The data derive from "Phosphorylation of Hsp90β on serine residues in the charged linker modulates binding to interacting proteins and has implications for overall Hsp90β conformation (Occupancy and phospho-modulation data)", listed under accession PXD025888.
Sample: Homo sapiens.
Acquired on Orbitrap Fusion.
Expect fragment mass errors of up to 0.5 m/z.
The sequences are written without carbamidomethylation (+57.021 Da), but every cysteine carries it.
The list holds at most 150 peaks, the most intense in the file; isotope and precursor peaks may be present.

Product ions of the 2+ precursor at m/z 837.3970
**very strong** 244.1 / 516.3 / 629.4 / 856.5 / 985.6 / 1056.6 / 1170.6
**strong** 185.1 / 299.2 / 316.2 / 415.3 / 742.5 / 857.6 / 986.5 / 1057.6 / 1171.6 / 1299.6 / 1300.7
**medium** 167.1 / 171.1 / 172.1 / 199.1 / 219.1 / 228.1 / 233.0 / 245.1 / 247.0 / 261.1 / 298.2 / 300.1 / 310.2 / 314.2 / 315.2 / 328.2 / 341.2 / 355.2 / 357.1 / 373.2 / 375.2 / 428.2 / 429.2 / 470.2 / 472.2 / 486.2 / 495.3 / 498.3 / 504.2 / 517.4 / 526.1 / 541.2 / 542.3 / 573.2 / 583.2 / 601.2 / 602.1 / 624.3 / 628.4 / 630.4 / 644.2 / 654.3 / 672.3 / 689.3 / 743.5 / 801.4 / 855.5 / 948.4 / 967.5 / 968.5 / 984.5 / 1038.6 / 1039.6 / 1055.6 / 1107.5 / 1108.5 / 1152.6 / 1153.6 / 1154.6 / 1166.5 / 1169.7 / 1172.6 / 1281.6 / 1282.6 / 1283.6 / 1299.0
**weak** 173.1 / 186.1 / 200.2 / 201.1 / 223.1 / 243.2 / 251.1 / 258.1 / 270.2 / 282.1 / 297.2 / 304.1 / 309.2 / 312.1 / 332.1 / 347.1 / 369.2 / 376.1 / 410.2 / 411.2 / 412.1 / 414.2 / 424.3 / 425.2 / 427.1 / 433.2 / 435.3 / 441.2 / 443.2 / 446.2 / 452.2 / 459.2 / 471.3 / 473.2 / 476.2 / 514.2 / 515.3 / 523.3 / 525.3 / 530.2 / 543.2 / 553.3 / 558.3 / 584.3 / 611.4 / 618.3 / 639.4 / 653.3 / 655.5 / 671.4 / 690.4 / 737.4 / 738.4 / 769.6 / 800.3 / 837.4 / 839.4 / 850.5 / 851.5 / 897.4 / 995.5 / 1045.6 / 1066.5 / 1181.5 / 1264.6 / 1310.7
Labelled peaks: 185.1 y1, 316.2 y2, 415.3 y3, 516.3 y4, 629.4 y5, 742.5 y6, 856.5 y7, 985.6 y8, 1056.6 y9, 1170.6 y10, 1299.6 y11, 244.1 b3, 375.2 b4, 504.2 b5, 618.3 b6, 689.3 b7, 298.2 y2-H2O, 299.2 y2-NH3, 498.3 y4-H2O, 611.4 y5-H2O, 967.5 y8-H2O, 1038.6 y9-H2O, 1039.6 y9-NH3, 1152.6 y10-H2O, 1153.6 y10-NH3, 1282.6 y11-NH3, 357.1 b4-H2O, 486.2 b5-H2O, 601.2 b6-NH3, 672.3 b7-NH3, 800.3 b8-H2O, 476.2 a5, 517.4 y4 isotope, 602.1 b6-NH3 isotope, 630.4 y5 isotope, 690.4 b7 isotope, 743.5 y6 isotope, 857.6 y7 isotope, 986.5 y8 isotope, 1057.6 y9 isotope, 1154.6 y10-NH3 isotope, 1171.6 y10 isotope, 1283.6 y11-NH3 isotope, 1300.7 y11 isotope
Call: AGDMENAENILTVMR[+10.0083] - confident
Modified residues: a heavy SILAC label on R15
Molecular formula: C61[13C]6H114N16[15N]4O25S2
Theoretical neutral mass: 1672.7788 Da
Mass error: +0.4 ppm
Matched intensity: 65%
Bond coverage: 12 of 14
Taxon: Homo sapiens
Stretches of unproven order: A1-D3